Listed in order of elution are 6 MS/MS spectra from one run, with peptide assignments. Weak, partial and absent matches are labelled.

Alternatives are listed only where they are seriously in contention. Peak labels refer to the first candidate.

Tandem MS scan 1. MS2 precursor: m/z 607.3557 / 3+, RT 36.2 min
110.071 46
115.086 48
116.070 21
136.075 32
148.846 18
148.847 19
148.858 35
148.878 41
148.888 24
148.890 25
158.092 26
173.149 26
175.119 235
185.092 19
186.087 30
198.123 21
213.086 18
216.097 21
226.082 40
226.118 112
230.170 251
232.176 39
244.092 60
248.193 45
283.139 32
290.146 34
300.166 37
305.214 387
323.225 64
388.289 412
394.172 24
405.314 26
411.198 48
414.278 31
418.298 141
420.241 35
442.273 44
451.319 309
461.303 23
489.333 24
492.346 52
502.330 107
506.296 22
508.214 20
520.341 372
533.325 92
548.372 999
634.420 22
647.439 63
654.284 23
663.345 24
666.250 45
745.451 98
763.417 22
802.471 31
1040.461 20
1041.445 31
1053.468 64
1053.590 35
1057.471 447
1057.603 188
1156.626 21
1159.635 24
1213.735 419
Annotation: 451.319 = y1 +K[TMTpro]; 548.372 = y2 +P; 647.439 = y3 +V; 520.341 = b2 +K[TMTpro]S; 745.451 = b4 +PQ; 802.471 = b5 +G; 1057.603 = y7-18; 502.330 = b2-18; 405.314 = a1; 492.346 = a2; 283.139 = PQG internal; 411.198 = PQGQ internal; 654.284 = PQGQNE internal; 305.214 = tag ion
First choice: K[TMTpro]SPQGQNEVPK[TMTpro] - strong
Modified residues: a TMTpro tag on K1 and a TMTpro tag on K11
Formula: C67[13C]14H136N18[15N]4O24
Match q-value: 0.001
Precursor neutral mass: 1819.045 Da
Stretches of unproven order: K1-S2, P3-Q4, Q6-E8

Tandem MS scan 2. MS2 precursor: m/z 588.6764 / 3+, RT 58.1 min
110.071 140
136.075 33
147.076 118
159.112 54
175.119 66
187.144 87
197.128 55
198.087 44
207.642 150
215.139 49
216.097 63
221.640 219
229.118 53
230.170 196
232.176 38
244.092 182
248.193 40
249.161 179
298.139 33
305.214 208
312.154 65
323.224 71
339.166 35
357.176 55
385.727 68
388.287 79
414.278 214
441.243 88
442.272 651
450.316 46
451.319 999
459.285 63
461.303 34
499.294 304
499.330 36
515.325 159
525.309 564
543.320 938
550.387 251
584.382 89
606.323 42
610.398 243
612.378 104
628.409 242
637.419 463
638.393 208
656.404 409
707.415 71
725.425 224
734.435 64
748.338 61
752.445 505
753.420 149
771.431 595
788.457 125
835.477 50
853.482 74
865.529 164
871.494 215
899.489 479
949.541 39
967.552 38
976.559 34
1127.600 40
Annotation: 451.319 = y1 +K[TMTpro]; 550.387 = y2 +V; 637.419 = y3 +S; 752.445 = y4 +D; 865.529 = y5 +I; 442.272 = b1 +[TMTpro]-H; 221.640 = b1^2+; 543.320 = b2 +T; 656.404 = b3 +L; 771.431 = b4 +N[Deamidated]; 899.489 = b5 +Q; 1127.600 = b7 +ID; 734.435 = y4-18; 976.559 = y6-17; 525.309 = b2-18; 638.393 = b3-18; 753.420 = b4-18; 441.243 = b5-18^2+; 414.278 = a1; 515.325 = a2; 628.409 = a3; 871.494 = a5; 187.144 = TL-28 internal; 197.128 = TL-18 internal; 215.139 = TL internal; 216.097 = N[Deamidated]Q-28 internal; 229.118 = LN[Deamidated] internal; 244.092 = N[Deamidated]Q internal; 357.176 = LN[Deamidated]Q internal; 110.071 = immonium H; 305.214 = tag ion
First choice: [TMTpro]-HTLN[Deamidated]QIDSVK[TMTpro] - strong / [TMTpro]-HTLNQ[Deamidated]IDSVK[TMTpro] - very weak
These differ only in where the modification sits.
Modified residues: a TMTpro tag on the N-terminus, deamidation on N4 and a TMTpro tag on K10
Formula: C65[13C]14H132N16[15N]4O24
Precursor neutral mass: 1763.007 Da
Stretches of unproven order: none

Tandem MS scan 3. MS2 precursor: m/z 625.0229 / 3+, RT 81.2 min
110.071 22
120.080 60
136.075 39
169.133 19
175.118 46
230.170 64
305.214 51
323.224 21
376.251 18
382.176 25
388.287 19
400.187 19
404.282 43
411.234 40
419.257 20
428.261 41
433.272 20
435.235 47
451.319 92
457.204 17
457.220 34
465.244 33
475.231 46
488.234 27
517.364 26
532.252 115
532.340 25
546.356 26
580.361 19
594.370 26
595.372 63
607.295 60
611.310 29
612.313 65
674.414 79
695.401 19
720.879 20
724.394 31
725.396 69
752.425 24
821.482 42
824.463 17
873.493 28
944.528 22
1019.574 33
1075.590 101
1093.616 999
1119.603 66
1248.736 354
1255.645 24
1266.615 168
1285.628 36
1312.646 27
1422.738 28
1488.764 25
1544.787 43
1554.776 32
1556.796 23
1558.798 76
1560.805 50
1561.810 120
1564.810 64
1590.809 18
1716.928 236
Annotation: no ion series assigned
First choice: no reliable match
Precursor neutral mass: 1872.047 Da

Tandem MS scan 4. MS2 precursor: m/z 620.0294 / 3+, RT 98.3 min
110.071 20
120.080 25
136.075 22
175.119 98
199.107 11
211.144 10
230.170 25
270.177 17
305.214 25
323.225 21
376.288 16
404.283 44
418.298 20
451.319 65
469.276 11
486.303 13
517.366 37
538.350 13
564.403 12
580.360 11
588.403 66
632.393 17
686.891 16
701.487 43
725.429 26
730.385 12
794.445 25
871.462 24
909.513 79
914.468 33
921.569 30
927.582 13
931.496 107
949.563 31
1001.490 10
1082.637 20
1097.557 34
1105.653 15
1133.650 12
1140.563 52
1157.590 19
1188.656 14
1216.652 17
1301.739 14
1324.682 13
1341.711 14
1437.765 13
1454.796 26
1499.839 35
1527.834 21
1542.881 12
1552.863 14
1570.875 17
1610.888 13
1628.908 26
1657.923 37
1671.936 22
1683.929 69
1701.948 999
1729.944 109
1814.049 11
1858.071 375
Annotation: 175.119 = y1 +R; 486.303 = y4 +PTL; 725.429 = y7 +PAA; 909.513 = y9 +PS; 1157.590 = y11 +PE[Cation:Na]; 1341.711 = y13 +AL; 1454.796 = y14 +L; 404.283 = b1 +[TMTpro]-V; 517.366 = b2 +L; 588.403 = b3 +A; 701.487 = b4 +L; 949.563 = b6 +PE[Cation:Na]; 1133.650 = b8 +PS; 1301.739 = b10 +PA; 1570.875 = b13 +APT; 469.276 = y4-17; 794.445 = y8-18; 1140.563 = y11-17; 1324.682 = y13-17; 1437.765 = y14-17; 1552.863 = b13-18; 376.288 = a1; 921.569 = a6; 1105.653 = a8; 1542.881 = a13; 1858.071 = precursor; 305.214 = tag ion
First choice: [TMTpro]-VLALPEPSPAAPTLR, carrying a sodium ion in place of a proton (+21.982 Da) at an undetermined site - strong
Precursor neutral mass: 1857.066 Da

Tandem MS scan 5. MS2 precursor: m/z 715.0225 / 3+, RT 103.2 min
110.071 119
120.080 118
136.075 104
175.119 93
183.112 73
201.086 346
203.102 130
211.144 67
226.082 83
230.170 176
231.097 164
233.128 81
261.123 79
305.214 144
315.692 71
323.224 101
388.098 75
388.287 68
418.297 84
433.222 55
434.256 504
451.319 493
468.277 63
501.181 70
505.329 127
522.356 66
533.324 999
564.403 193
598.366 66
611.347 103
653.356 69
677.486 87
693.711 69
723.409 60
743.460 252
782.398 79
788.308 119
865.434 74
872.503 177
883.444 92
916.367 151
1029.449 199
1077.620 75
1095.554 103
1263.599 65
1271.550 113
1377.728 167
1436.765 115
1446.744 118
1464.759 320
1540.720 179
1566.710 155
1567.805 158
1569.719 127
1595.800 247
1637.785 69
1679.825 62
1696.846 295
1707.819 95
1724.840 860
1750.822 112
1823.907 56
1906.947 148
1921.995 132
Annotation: no ion series assigned
First choice: unknown
Precursor neutral mass: 2142.046 Da

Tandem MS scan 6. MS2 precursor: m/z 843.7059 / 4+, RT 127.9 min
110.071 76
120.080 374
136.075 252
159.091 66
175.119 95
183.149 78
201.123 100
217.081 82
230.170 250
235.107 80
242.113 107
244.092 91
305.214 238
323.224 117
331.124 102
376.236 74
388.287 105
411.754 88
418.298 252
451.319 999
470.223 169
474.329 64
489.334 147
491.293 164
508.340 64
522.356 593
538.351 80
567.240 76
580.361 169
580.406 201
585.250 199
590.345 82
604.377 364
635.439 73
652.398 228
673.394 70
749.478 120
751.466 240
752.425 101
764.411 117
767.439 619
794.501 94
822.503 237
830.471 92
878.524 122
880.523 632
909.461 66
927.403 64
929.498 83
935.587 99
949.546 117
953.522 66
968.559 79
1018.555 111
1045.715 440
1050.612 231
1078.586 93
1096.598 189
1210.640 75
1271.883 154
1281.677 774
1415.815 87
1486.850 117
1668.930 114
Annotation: 451.319 = y1 +K[TMTpro]; 522.356 = y2 +A; 635.439 = y3 +L; 749.478 = y4 +N; 878.524 = y5 +E; 491.293 = b1 +[TMTpro]-W; 604.377 = b2 +L; 767.439 = b3 +Y; 880.523 = b4 +L; 1096.598 = b6 +SE; 1210.640 = b7 +N; 1281.677 = b8 +A; 949.546 = b5-18; 1078.586 = b6-18; 201.123 = LS internal; 217.081 = SE internal; 242.113 = PGS internal; 244.092 = EN internal; 331.124 = SEN internal; 470.223 = PGSLD internal; 585.250 = PGSLDD internal; 136.075 = immonium Y; 159.091 = immonium W; 305.214 = tag ion
First choice: [TMTpro]-WLYLSENALSSLQPGSLDDVENLAK[TMTpro] isolated at M+1 - very strong
Modified residues: a TMTpro tag on the N-terminus and a TMTpro tag on K25
Formula: C139[13C]14H242N32[15N]4O48
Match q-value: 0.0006
Precursor neutral mass: 3370.794 Da (M+1 peak)
Stretches of unproven order: S5-E6, L9-V20

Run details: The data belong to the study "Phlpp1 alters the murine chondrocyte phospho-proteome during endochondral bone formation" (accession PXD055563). Source organism: Mus musculus. Enzyme used for proteolysis: trypsin. Mass spectrometer: Orbitrap Fusion Lumos.